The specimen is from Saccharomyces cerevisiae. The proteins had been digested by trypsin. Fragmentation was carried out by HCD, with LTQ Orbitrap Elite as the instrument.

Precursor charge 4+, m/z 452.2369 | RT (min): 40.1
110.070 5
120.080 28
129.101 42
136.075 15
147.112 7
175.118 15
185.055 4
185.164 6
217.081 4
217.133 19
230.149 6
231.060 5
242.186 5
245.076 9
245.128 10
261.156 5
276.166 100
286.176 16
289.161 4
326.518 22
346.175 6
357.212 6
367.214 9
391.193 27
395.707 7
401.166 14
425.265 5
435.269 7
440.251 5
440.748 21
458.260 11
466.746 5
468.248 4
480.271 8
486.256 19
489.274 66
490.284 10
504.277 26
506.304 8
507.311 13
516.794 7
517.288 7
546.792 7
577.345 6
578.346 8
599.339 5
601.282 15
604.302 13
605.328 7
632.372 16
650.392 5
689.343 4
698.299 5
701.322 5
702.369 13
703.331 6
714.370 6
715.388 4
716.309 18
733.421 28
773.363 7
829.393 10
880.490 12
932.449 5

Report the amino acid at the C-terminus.
That is arginine (R).

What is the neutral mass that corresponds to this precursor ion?
1804.918 Da, from (m/z − 1.00728) × 4.

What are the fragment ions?
120.08 (F immonium), 175.12 (y1+), 217.08 (internal N(deam)T), 217.13 (internal PF-CO), 230.15 (internal TK), 231.06 (internal DD), 242.19 (b2+), 245.08 (internal DE), 245.13 (internal PF), 276.17 (y2+), 326.52 (y8+++), 346.18 (internal PFT), 357.21 (b3+), 367.21 (y6++), 391.19 (y3+), 440.75 (y7++), 458.26 (a4+), 468.25 (b4-H2O+), 480.27 (y8-H2O++), 486.26 (b4+), 489.27 (y8++), 504.28 (y4+), 546.79 (y9++), 599.34 (b5+), 604.30 (y10++), 632.37 (y5+), 714.37 (b6+), 733.42 (y6+), 829.39 (b7+), 880.49 (y7+)

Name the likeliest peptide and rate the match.
IKDEIDDPFTKIN(deam)TR
Certainty: 98%
Other candidates: none in contention

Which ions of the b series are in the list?
b2, b3, b4, b5, b6 and b7.

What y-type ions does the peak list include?
y1, y2, y3, y4, y5, y6, y7, y8, y9 and y10.